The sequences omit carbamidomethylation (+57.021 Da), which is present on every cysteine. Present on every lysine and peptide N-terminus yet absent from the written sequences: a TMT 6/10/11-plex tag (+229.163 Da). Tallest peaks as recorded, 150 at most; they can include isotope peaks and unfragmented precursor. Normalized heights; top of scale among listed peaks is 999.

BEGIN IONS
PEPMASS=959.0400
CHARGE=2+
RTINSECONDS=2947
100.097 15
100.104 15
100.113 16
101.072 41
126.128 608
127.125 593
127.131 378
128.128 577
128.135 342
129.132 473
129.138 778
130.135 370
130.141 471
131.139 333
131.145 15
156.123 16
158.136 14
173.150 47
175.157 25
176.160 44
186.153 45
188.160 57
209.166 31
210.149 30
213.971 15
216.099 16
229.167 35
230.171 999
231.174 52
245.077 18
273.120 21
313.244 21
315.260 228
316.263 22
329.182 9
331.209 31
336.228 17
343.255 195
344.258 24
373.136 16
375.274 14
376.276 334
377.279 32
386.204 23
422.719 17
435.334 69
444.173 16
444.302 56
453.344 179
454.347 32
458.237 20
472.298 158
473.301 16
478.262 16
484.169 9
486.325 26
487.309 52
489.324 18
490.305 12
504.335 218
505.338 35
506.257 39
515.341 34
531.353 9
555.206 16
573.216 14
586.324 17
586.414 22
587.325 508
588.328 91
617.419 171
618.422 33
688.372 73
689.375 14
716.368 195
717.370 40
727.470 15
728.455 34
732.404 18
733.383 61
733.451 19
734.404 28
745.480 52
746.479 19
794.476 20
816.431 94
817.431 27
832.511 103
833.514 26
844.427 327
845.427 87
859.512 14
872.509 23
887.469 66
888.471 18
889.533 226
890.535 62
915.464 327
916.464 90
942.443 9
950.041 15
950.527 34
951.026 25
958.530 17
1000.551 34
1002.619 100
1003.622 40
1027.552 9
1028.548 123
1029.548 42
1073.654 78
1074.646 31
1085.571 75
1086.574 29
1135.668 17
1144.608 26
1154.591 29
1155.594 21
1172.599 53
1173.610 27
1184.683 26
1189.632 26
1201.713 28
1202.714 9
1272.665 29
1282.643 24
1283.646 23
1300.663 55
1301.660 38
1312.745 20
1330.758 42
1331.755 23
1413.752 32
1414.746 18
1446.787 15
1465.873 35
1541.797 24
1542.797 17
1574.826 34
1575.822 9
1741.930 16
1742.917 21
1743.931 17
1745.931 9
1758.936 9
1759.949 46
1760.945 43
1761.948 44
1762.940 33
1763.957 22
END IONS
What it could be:
* IEDEQALGSQLQK (confidence 99%)
Formula: C77[13C]8H143N19[15N]2O28 | Theoretical neutral mass: 1916.0621 Da | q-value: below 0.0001 | Protein match: Myosin-7 (Myh7, Q91Z83) | Organism: Mus musculus | Measured neutral mass: 1916.065 Da
What each peak is: 101.072 imm Q; 126.128 reporter ion; 127.125 reporter ion; 127.131 reporter ion; 128.128 reporter ion; 128.135 reporter ion; 129.132 reporter ion; 129.138 reporter ion; 130.135 reporter ion; 130.141 reporter ion; 131.139 reporter ion; 131.145 reporter ion; 216.099 int SQ; 230.171 tag ion; 231.174 tag ion isotope; 245.077 int ED; 273.120 int GSQ; 315.260 a1; 316.263 a1 isotope; 329.182 int SQL; 343.255 b1; 344.258 b1 isotope; 373.136 int DEQ; 376.276 y1; 377.279 y1 isotope; 386.204 int LGSQ; 444.173 int DEQA; 444.302 a2; 472.298 b2; 473.301 b2 isotope; 486.325 y2-H2O; 487.309 y2-NH3; 504.335 y2; 505.338 y2 isotope; 587.325 b3; 588.328 b3 isotope; 617.419 y3; 618.422 y3 isotope; 688.372 a4; 689.375 a4 isotope; 716.368 b4; 717.370 b4 isotope; 727.470 y4-H2O; 728.455 y4-NH3; 745.480 y4; 746.479 y4 isotope; 816.431 a5; 817.431 a5 isotope; 832.511 y5; 833.514 y5 isotope; 844.427 b5; 845.427 b5 isotope; 872.509 y6-NH3; 887.469 a6; 888.471 a6 isotope; 889.533 y6; 890.535 y6 isotope; 915.464 b6; 916.464 b6 isotope; 950.041 parent-H2O 2+; 950.527 parent-NH3 2+; 951.026 parent-NH3 2+ isotope; 1000.551 a7; 1002.619 y7; 1003.622 y7 isotope; 1028.548 b7; 1029.548 b7 isotope; 1073.654 y8; 1085.571 b8; 1086.574 b8 isotope; 1144.608 a9; 1154.591 b9-H2O; 1155.594 b9-H2O isotope; 1172.599 b9; 1173.610 b9 isotope; 1184.683 y9-NH3; 1201.713 y9; 1202.714 y9 isotope; 1272.665 a10; 1282.643 b10-H2O; 1283.646 b10-H2O isotope; 1300.663 b10; 1301.660 b10 isotope; 1312.745 y10-H2O; 1330.758 y10; 1331.755 y10 isotope; 1413.752 b11; 1414.746 b11 isotope; 1541.797 b12; 1542.797 b12 isotope; 1574.826 y12; 1575.822 y12 isotope

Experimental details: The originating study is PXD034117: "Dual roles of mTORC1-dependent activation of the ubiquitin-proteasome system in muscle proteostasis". Species: Mus musculus. The sample: material: skeletal muscle. Protease used: trypsin. Acquisition instrument: Q Exactive HF.